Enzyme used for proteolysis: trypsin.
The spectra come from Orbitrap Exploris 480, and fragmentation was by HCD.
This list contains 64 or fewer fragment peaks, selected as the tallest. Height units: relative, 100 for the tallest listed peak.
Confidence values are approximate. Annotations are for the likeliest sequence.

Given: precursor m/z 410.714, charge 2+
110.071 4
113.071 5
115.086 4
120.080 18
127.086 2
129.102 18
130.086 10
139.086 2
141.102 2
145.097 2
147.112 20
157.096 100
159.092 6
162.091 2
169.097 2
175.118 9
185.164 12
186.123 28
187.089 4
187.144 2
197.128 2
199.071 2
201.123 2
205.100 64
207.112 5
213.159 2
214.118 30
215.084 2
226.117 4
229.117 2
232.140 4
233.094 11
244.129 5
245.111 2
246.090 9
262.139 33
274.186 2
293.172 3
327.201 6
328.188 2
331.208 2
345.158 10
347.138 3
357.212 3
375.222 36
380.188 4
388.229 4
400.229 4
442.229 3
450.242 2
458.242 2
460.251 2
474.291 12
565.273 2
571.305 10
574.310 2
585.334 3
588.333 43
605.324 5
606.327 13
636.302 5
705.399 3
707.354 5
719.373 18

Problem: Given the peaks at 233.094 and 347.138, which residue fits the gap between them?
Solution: The two peaks differ by 114.044; this matches asparagine (N), residue mass 114.043.

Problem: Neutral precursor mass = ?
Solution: 819.413 Da, found by subtracting 1.00728 from the m/z and multiplying the difference by 2.

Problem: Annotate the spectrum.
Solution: 129.102 y1-H2O | 130.086 y1-NH3 | 147.112 y1 | 185.164 int VL-CO | 186.123 int NV-CO | 201.123 int LD-CO | 205.100 a2 | 213.159 int VL | 214.118 int NV | 215.084 b2-H2O | 229.117 int LD | 233.094 b2 | 244.129 y2-H2O | 245.111 y2-NH3 | 246.090 int MN | 262.139 y2 | 327.201 int NVL | 328.188 int VLD | 345.158 int MNV | 347.138 b3 | 357.212 y3-H2O | 375.222 y3 | 442.229 int NVLD | 458.242 int MNVL | 474.291 y4 | 571.305 y5-NH3 | 588.333 y5 | 719.373 y6

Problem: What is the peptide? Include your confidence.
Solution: {"TMNVLDK": "99%"}

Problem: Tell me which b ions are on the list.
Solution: b2 and b3.

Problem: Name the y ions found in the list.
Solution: y1, y2, y3, y4, y5 and y6.

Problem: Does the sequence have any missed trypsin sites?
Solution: No missed sites.